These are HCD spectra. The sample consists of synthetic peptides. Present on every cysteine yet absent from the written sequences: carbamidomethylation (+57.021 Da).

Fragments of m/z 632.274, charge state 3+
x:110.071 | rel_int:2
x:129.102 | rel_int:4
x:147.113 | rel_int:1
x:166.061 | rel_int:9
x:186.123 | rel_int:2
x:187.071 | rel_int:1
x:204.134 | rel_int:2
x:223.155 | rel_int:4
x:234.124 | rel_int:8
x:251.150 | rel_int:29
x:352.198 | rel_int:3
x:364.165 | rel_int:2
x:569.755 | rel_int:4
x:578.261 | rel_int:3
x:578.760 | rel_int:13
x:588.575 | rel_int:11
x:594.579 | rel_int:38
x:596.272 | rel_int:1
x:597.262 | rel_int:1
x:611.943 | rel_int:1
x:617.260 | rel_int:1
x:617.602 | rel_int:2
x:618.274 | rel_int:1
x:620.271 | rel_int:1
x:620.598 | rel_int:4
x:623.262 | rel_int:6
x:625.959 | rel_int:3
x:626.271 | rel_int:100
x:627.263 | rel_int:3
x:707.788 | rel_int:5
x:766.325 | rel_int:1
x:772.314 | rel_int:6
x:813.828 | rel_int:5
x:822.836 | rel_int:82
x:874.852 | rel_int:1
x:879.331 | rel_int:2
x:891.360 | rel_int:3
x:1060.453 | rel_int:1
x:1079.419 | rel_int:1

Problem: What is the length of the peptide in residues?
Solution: Length: 15 residues.

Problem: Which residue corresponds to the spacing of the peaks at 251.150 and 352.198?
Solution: A residue mass of 101.048, that of threonine (T), matches the observed gap of 101.048.

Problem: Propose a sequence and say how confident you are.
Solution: IHTEERPYECSECGK (99%)

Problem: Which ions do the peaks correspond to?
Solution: 147.113 = y1 | 204.134 = y2 | 364.165 = y3 | 707.788 = y11^2+ | 772.314 = y12^2+ | 822.836 = y13^2+ | 891.360 = y14^2+ | 594.579 = y14^3+ | 251.150 = b2 | 352.198 = b3 | 766.325 = b12^2+ | 874.852 = b14^2+ | 129.102 = y1-H2O | 186.123 = y2-H2O | 813.828 = y13-H2O^2+ | 569.755 = b9-NH3^2+ | 223.155 = a2 | 626.271 = precursor-H2O^3+ | 110.071 = imm(H)